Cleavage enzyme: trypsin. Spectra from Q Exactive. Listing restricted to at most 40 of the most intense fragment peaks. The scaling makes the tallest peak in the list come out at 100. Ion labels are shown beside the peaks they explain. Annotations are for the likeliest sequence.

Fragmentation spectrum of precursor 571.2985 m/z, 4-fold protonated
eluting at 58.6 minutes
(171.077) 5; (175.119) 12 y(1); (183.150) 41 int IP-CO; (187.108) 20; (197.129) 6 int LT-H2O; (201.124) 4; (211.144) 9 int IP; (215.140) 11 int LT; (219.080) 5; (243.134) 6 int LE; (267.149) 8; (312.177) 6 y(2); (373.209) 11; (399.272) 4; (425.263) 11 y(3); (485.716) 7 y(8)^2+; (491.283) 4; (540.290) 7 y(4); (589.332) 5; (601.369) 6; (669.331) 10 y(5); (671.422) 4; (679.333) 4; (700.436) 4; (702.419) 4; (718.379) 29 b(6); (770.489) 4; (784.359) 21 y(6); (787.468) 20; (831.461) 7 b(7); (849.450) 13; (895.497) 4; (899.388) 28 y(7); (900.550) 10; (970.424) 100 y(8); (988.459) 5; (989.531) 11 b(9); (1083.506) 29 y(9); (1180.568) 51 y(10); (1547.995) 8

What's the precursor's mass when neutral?
The calculation (m/z − 1.00728) × 4 returns 2281.165 Da.

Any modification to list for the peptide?
None to report.

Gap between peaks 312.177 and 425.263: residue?
Spacing 113.086 -> leucine or isoleucine (L/I), residue mass 113.084.

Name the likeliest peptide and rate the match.
KLEAEFLTGIPIADDEDLHR
Probability correct: 0.99

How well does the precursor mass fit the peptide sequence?
The theoretical value, m/z 571.2970, yields a relative error of +2.6 ppm.

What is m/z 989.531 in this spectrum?
m/z 989.531 corresponds to b(9), i.e. the first 9 residues (KLEAEFLTG), charge 1+.

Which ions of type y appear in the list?
y1, y2, y3, y4, y5, y6, y7, y8, y9 and y10.